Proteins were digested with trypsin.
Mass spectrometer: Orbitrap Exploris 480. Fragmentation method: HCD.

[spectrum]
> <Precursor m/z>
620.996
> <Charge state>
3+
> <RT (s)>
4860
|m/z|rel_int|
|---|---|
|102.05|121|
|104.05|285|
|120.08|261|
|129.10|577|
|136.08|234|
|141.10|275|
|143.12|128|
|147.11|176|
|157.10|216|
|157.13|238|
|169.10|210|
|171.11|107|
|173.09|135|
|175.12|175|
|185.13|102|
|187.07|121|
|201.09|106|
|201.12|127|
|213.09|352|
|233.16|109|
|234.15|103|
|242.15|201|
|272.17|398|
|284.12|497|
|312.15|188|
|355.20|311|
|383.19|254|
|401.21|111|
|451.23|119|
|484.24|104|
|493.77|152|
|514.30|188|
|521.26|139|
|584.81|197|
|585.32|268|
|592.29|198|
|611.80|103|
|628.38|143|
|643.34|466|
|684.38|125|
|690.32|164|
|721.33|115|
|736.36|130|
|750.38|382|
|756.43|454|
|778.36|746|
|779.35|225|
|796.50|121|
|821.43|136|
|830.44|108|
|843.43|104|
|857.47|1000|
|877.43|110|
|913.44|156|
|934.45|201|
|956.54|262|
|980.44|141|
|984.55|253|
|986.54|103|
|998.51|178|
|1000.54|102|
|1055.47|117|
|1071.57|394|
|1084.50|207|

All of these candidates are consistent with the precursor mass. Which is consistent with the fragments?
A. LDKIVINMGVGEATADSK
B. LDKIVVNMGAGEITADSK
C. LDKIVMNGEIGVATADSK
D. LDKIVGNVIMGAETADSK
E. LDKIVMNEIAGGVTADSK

Answer: A (LDKIVINMGVGEATADSK). Ion types: b and y; matched: 10 for A, 3 for B, 4 for C, 5 for D and 3 for E.

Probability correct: 99%
Ions assigned:
102.05,imm. E
104.05,imm. M
129.10,y1-H2O
147.11,y1
201.12,a2
234.15,y2
521.26,y5
592.29,y6
721.33,y7
778.36,y8
796.50,b7
877.43,y9
934.45,y10
984.55,b9
Another precursor seems to contribute: APDVTIEIEPR (2+), giving b2 169.10, y1 175.12, y2 272.17, b3 284.12, b4 383.19, y3 401.21, b5 484.24, y4 514.30, y5 643.34, y6 756.43, y7 857.47, y8 956.54, y9 1071.57